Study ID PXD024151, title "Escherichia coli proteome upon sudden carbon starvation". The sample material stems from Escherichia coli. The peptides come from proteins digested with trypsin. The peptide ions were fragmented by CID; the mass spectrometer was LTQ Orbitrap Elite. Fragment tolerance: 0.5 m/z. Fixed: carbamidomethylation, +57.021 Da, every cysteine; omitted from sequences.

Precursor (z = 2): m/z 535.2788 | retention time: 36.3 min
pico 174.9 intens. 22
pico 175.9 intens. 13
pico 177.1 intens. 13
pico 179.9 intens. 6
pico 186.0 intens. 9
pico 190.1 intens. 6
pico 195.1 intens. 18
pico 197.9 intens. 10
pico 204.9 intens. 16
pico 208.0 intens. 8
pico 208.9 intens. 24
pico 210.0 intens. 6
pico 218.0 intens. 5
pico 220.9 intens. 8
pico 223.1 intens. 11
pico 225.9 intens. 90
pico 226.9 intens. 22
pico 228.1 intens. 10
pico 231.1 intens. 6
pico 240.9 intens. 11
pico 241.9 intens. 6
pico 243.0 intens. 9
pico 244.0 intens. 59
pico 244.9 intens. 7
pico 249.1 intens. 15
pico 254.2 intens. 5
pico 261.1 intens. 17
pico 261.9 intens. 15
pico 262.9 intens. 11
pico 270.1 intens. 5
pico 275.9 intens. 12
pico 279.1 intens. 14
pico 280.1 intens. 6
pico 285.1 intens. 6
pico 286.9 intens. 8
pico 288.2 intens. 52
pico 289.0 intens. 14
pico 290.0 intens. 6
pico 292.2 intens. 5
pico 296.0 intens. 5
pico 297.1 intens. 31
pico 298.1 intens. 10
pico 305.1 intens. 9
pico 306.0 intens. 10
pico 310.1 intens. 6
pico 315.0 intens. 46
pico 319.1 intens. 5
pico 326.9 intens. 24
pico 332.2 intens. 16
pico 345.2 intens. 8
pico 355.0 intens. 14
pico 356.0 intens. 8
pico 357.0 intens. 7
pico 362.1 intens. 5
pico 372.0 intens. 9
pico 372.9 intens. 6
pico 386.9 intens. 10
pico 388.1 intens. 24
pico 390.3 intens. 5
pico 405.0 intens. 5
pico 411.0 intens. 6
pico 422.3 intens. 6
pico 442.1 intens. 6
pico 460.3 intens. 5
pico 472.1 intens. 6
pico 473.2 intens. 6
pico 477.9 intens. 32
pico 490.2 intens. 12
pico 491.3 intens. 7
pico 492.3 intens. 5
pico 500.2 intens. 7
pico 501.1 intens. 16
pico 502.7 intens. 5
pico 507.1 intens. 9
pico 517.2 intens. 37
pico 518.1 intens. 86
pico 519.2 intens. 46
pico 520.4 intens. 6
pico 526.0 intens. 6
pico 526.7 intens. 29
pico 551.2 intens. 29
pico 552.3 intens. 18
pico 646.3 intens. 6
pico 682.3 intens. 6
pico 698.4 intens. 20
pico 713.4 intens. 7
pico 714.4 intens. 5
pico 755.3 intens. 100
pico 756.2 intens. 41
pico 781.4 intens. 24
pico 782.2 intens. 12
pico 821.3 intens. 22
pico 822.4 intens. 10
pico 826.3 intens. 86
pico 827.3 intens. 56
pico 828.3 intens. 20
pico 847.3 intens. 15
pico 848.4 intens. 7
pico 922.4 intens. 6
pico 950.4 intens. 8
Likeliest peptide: DKAGFYVNR
Assignment confidence: confident
Also possible: -
PTMs: none; Elemental formula: C48H72N14O14; Calculated monoisotopic mass: 1068.5352 Da; Precursor error: +7.3 ppm; Bonds covered: 8 of 8; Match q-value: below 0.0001; Organism: Escherichia coli; Measured neutral mass: 1068.543 Da
Assigned peaks: 174.9 -> y1, 388.1 -> y3, 551.2 -> y4, 698.4 -> y5, 755.3 -> y6, 826.3 -> y7, 477.9 -> y8^2, 244.0 -> b2, 315.0 -> b3, 372.0 -> b4, 682.3 -> b6, 781.4 -> b7, 225.9 -> b2-18, 297.1 -> b3-18, 355.0 -> b4-17, 501.1 -> b5-18, 286.9 -> a3, 756.2 -> y6 iso1, 782.2 -> b7 iso1, 827.3 -> y7 iso1